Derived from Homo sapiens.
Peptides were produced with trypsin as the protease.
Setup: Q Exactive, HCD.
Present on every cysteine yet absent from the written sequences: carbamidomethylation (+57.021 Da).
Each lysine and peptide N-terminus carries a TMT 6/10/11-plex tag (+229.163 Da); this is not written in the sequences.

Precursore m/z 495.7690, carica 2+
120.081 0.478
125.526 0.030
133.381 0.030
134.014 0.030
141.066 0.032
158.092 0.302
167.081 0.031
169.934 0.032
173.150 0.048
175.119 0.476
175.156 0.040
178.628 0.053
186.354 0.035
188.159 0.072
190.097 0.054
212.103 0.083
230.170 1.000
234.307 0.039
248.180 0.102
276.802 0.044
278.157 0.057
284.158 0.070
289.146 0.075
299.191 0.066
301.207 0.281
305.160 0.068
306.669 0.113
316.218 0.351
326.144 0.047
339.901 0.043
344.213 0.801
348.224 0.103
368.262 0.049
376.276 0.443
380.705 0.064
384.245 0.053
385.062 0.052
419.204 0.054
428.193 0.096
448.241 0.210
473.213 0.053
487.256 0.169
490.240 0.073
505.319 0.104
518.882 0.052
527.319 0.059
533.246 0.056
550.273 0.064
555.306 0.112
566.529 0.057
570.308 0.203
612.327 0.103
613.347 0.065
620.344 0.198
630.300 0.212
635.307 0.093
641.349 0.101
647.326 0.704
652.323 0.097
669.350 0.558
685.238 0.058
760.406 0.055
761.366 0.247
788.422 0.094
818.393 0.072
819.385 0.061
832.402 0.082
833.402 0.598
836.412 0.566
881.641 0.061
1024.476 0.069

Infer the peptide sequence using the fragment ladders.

The precursor ion at m/z 495.7690 carries charge 2+, so its neutral mass is 989.523 Da.

y-ion ladder, read starting at the C-terminus, from H2O plus a proton (19.018):
y1 175.119: +156.101 = R
y? 550.273: +375.154 = an open gap
y? 647.326: +97.053 = P
From the end of the y ladder to the whole peptide (MH+): 343.20 = N with the terminal +229.16

b series, N-terminal end first, starting from the mass of a proton (1.007):
b1 344.213: +343.206 = N with the terminal +229.16
b3 555.306: +211.093 = maybe N + P; order not shown
b4 612.327: +57.021 = G
b5 669.350: +57.023 = G
Mass difference, last b ion to MH+ minus H2O: 303.17 = maybe F + R; order not shown

Between the cleavages of b 555.306 and y 550.273, by the precursor mass: 114.04 = N
Between the cleavages of b 669.350 and y 175.119, by the precursor mass: 147.07 = F

It matches NPNGGFR, which is 989.525 Da by calculation.

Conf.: 0.98
Fragment matches: 120.081 = imm(F) | 158.092 = y1-NH3 | 175.119 = y1 | 212.103 = PN internal | 230.170 = whole tag | 305.160 = y2-NH3 | 316.218 = a1 | 326.144 = PNGG internal | 344.213 = b1 | 419.204 = y4-NH3 | 473.213 = PNGGF internal | 487.256 = prec-NH3^2 | 533.246 = y5-NH3 | 550.273 = y5 | 555.306 = b3 | 612.327 = b4 | 630.300 = y6-NH3 | 647.326 = y6 | 652.323 = b5-NH3 | 669.350 = b5